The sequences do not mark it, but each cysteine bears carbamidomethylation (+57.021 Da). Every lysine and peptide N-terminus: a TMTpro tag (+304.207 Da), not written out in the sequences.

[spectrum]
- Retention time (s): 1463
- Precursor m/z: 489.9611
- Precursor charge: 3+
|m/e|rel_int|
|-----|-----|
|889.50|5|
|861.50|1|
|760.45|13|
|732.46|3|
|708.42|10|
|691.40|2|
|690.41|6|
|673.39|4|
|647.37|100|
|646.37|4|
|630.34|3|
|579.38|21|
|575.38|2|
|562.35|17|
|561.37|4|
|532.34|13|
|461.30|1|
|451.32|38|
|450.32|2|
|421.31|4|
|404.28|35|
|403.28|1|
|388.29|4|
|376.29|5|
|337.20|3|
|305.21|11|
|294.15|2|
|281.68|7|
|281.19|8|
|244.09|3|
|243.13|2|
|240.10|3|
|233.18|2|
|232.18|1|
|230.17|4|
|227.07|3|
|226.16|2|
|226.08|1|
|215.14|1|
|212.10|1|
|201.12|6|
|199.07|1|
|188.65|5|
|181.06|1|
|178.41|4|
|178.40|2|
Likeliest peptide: VQDLEQK
Est. probability: 0.99
Mods: only the fixed ones
Calculated monoisotopic mass: 1466.8590 Da
Error: +1.7 ppm
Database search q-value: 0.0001
Taxon: Homo sapiens
Measured neutral mass: 1466.861 Da
Peak labels: 215.14 (int. LE-28); 226.16 (y1(2+)); 243.13 (int. LE); 244.09 (int. QD); 281.68 (y2-17(2+)); 305.21 (intact tag); 376.29 (a1); 404.28 (b1); 451.32 (y1); 532.34 (b2); 561.37 (y2-18); 562.35 (y2-17); 579.38 (y2); 630.34 (b3-17); 647.37 (b3); 690.41 (y3-18); 691.40 (y3-17); 708.42 (y3); 732.46 (a4); 760.45 (b4); 861.50 (a5); 889.50 (b5)

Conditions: Source organism: Homo sapiens. The study tests whether degrading MDM2 (KTX-049, KT-253) activates p53 more potently than inhibiting it (DS-3032) in Merkel cell carcinoma. In this dataset, virus-positive MCC cell lines MKL-1 and WaGa were treated in triplicate with DMSO, KTX-049 or DS-3032 for 1 or 24 h. Their proteomes were profiled by TMT multiplexing, with each run being one fraction of a cell-line plex. The peptides result from digestion with trypsin. Spectra were acquired by HCD fragmentation; the instrument was Orbitrap Fusion Lumos.